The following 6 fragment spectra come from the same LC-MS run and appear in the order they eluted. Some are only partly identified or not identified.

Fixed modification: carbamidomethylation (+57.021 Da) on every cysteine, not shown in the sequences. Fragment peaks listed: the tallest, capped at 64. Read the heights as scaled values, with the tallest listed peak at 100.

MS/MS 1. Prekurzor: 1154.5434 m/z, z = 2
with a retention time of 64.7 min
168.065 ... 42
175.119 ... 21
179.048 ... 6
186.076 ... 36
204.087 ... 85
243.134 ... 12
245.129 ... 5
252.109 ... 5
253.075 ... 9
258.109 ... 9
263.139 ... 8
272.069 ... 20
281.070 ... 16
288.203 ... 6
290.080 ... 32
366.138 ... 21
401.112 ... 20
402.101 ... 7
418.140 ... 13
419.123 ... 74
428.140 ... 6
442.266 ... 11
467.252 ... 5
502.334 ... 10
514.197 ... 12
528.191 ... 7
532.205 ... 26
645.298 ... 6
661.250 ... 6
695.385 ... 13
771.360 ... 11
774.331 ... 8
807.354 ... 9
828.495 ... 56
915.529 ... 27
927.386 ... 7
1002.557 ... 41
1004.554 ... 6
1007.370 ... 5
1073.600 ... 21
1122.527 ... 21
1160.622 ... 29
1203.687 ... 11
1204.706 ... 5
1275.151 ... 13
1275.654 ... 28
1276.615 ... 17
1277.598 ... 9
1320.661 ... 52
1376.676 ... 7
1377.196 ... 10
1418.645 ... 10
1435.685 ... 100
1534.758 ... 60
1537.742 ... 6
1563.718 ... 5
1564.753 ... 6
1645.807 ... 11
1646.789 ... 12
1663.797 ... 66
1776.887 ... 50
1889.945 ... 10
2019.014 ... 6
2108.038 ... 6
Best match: not identified

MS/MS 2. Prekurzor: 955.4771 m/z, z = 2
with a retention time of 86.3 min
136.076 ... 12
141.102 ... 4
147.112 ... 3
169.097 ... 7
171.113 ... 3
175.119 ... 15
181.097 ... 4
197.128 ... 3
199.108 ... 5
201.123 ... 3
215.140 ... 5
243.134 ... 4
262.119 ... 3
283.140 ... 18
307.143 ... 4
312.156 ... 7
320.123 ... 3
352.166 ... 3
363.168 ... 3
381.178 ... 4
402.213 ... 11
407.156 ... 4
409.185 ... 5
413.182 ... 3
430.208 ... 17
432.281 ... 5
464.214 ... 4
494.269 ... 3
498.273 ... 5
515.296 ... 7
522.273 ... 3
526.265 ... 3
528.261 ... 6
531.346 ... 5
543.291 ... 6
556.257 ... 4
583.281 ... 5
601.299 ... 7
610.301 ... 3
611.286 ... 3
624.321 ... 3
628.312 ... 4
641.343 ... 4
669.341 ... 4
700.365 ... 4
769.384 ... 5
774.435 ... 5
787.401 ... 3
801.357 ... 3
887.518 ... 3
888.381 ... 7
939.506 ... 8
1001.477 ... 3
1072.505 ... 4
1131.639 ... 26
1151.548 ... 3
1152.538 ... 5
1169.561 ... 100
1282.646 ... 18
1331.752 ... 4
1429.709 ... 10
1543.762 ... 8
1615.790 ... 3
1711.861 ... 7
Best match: no peptide assigned
Some peaks fit a peptide that may have been co-isolated: ELSSYSIPFLGADVSVVK [z=2] - 147.112 [y1], 243.134 [b2], 432.281 [y4], 531.346 [y5], 774.435 [y8], 887.518 [y9], 1131.639 [y11], 1331.752 [y13]

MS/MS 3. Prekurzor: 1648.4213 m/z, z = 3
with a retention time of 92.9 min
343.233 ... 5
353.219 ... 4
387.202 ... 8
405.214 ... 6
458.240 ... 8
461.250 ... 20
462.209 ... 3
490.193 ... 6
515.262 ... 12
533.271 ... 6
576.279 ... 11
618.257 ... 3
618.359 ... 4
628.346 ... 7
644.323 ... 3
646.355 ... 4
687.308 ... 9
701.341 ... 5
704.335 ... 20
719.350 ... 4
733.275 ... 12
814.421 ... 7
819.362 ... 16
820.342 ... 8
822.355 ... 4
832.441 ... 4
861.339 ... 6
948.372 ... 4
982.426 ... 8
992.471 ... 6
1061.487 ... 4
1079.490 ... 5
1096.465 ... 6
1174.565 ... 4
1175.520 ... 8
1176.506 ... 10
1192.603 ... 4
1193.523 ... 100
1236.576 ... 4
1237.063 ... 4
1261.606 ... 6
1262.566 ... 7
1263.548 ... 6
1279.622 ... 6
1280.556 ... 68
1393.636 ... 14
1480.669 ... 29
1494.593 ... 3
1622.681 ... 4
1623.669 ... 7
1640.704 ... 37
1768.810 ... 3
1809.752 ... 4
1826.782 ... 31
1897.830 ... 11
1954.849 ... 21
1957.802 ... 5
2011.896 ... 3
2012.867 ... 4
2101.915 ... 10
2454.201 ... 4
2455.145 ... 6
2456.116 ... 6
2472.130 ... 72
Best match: unknown

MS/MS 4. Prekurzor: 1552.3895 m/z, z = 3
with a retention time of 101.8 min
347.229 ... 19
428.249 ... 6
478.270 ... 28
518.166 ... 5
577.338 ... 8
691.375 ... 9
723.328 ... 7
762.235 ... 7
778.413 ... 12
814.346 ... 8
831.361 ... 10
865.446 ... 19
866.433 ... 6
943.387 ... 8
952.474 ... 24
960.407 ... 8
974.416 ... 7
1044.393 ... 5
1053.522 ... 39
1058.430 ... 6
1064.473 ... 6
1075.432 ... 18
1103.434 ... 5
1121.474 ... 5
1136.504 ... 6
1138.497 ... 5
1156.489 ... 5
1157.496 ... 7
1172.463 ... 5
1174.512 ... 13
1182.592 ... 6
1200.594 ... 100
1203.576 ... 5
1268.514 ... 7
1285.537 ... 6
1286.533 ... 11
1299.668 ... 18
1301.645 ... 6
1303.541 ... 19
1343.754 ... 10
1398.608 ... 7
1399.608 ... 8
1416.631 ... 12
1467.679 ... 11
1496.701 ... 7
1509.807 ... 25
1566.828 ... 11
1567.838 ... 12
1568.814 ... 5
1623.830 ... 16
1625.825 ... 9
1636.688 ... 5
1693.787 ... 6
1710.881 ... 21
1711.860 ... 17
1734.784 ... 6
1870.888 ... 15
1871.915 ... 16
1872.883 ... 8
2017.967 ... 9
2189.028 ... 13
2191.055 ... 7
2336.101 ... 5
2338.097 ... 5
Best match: unassigned

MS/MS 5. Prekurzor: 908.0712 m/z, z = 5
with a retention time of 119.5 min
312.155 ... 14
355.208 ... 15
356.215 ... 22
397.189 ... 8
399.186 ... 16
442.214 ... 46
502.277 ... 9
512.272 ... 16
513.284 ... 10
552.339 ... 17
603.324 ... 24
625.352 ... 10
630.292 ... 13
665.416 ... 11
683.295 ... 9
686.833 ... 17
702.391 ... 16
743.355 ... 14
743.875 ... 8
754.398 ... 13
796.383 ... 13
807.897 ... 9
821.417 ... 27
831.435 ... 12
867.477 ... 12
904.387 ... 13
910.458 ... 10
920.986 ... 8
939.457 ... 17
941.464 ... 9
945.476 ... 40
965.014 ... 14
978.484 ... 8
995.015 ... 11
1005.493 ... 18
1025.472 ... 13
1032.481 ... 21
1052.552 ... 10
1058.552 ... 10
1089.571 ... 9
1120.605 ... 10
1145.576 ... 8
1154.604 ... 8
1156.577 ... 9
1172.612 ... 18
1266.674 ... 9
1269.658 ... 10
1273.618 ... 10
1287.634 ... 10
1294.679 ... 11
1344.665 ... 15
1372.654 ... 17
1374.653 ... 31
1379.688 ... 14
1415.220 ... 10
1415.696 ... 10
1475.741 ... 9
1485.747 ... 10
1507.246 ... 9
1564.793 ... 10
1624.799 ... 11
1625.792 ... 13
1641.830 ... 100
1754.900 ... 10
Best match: unknown

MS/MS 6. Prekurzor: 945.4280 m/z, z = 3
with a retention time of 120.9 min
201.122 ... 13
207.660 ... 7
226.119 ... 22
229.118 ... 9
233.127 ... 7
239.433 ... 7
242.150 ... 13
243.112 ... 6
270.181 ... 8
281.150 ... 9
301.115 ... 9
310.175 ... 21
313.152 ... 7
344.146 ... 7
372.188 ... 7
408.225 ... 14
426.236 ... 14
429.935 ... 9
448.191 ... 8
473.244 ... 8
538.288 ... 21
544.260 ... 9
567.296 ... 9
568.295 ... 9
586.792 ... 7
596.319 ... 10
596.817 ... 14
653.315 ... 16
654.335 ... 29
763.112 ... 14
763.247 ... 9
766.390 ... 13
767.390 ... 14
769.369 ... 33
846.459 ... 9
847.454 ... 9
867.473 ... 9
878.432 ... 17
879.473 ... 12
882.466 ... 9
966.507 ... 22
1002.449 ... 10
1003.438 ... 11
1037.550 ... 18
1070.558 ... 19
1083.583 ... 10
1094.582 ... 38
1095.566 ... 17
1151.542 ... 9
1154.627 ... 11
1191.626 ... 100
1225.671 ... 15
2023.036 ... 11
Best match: not identified

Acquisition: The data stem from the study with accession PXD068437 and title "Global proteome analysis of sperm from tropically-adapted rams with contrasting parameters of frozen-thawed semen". The sample under study is from Ovis aries. Sample details: strain: hair sheep. Proteins were subjected to digestion with trypsin. The mass spectrometer used for acquisition was Q Exactive Plus.